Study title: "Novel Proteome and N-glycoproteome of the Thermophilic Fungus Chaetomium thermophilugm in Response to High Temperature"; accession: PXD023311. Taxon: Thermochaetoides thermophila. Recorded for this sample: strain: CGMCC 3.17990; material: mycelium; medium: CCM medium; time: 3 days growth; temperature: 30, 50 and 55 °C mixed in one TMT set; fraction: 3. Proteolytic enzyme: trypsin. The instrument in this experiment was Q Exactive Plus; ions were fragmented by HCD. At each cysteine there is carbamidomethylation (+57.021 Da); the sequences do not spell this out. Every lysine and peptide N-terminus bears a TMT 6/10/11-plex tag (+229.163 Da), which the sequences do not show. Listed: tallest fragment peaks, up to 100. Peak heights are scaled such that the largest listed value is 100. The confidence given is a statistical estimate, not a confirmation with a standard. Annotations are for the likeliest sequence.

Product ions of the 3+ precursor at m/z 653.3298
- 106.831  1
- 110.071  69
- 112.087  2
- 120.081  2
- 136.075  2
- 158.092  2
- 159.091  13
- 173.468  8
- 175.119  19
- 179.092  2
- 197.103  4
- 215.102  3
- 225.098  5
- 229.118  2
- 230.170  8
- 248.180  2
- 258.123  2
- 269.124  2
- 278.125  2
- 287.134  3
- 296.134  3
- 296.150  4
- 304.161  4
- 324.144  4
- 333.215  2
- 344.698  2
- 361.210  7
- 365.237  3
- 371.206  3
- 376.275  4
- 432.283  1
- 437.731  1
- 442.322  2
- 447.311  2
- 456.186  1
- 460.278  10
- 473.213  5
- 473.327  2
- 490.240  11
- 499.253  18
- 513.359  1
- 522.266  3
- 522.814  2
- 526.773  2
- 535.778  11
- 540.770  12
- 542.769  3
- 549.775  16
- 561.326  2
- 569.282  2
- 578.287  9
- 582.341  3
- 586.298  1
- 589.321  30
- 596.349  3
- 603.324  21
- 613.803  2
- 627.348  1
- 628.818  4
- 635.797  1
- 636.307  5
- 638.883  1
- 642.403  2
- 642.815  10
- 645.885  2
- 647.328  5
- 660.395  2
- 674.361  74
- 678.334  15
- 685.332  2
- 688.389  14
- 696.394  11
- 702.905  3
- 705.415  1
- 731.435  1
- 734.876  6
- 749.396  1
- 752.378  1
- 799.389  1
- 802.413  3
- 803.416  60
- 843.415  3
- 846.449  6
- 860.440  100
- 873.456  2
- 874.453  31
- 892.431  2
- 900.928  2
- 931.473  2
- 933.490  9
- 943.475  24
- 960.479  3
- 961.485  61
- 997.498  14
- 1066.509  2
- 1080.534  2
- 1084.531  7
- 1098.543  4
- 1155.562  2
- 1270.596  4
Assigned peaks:
175.12: y1 +R
304.16: y2 +E
490.24: y3 +W
603.32: y4 +L
674.36: y5 +A
860.44: y6 +W
997.50: y7 +H
499.25: y7(2+)
1084.53: y8 +S
542.77: y8(2+)
1155.56: y9 +A
578.29: y9(2+)
1270.60: y10 +D
635.80: y10(2+)
685.33: y11(2+) +V
799.39: y13(2+) +VE
361.21: b1 +M
460.28: b2 +V
589.32: b3 +E
688.39: b4 +V
803.42: b5 +D
874.45: b6 +A
961.49: b7 +S
1098.54: b8 +H
549.78: b8(2+)
642.82: b9(2+) +W
678.33: b10(2+) +A
734.88: b11(2+) +L
892.43: b13(2+) +WE
158.09: y1-NH3
287.13: y2-NH3
473.21: y3-NH3
586.30: y4-NH3
843.42: y6-NH3
569.28: y9-H2O(2+)
943.48: b7-H2O
1080.53: b8-H2O
540.77: b8-H2O(2+)
333.22: a1
432.28: a2
561.33: a3
660.40: a4
933.49: a7
647.33: precursor-H2O(3+)
197.10: int. SH-CO
215.10: int. VD
225.10: int. SH
229.12: int. VE
258.12: int. WA
278.13: int. ASH-H2O
296.13: int. ASH
296.15: int. HW-CO
324.14: int. HW
371.21: int. WAL
110.07: immonium H
112.09: immonium R-NH3
159.09: immonium W
230.17: intact tag
Proposed peptide: MVEVDASHWALWER [0.99]
Modified residues: only the fixed ones
Precursor error: -2.2 ppm
Intensity explained: 87%
Protein: AB hydrolase-1 domain-containing protein (CTHT_0024670, G0S5L4)
Protein positions: 389-402
Taxon: Chaetomium thermophilum
Precursor neutral mass: 1956.968 Da
Order not fixed by the main ion series: none